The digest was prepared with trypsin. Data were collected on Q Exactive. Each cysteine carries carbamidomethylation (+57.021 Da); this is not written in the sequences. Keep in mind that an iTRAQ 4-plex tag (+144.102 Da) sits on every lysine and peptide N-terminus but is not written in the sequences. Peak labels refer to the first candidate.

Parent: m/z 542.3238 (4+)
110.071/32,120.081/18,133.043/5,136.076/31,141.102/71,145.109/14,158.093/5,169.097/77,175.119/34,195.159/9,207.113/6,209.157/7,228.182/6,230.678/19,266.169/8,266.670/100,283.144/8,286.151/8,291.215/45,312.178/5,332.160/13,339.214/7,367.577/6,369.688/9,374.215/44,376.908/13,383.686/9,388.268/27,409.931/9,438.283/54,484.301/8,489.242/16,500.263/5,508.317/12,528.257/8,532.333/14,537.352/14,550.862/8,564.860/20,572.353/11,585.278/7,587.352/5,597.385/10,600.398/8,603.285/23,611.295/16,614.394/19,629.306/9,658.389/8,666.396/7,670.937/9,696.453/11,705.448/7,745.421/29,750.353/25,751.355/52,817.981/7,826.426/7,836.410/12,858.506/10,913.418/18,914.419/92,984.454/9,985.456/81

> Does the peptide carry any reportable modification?
Modifications to report: none.

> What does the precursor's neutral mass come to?
2165.266 Da, i.e. (m/z − 1.00728) × 4.

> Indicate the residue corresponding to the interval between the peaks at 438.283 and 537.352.
A gap of 99.069 fits valine (V), residue mass 99.068.

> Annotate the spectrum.
immonium F (120.081) | immonium C(cam) (133.043) | tag ion (145.109) | b1^2 (209.157) | b2^2 (266.670) | y1 (291.215) | b5^3 (339.214) | b6^3 (376.908) | b7^3 (409.931) | y2 (438.283) | internal PNK (484.301) | b5^2 (508.317) | b2 (532.333) | y3 (537.352) | b6^2 (564.860) | internal PNKL (597.385) | b7^2 (614.394) | y4 (666.396) | b8^2 (670.937) | internal PNKLV (696.453) | y11^2 (817.981) | y5 (826.426)

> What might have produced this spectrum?
KDPNKLVLCEVFK
Confidence: 99%